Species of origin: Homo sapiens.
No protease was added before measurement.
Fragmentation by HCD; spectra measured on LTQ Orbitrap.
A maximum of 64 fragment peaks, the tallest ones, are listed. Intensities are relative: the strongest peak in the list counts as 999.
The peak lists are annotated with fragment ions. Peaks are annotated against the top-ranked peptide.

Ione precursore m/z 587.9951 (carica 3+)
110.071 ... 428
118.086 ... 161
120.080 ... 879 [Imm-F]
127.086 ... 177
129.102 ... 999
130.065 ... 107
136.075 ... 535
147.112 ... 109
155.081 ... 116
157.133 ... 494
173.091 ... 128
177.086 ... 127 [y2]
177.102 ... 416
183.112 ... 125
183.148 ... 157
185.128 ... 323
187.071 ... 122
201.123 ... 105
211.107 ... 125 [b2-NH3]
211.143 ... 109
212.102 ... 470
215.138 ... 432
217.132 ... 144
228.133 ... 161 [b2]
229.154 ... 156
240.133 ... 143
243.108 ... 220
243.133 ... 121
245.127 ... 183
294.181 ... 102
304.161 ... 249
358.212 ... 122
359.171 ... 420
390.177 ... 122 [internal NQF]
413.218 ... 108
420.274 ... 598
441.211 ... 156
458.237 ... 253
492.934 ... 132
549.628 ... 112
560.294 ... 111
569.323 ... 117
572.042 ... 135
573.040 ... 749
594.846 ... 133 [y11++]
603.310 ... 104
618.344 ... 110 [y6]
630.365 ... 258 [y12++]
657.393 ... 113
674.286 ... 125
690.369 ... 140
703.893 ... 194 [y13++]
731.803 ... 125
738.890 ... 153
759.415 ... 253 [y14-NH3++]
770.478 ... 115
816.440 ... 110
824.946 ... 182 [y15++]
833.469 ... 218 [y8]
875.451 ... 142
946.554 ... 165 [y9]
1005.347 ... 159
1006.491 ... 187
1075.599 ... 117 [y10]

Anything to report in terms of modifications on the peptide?
None to report.

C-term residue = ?
A = alanine.

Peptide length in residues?
Residues: 16.

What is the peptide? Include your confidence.
INQFALELSKKLAESA
Posterior probability: 0.99
Alternative assignments: -

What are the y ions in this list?
y2, y6, y8, y9, y10, y11, y12, y13 and y15.

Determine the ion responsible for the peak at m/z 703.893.
That's y13++ at m/z 703.893, in other words the last 13 residues (FALELSKKLAESA), charge 2+.

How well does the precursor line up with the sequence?
The computed m/z is 587.9964; the error is therefore -2.1 ppm.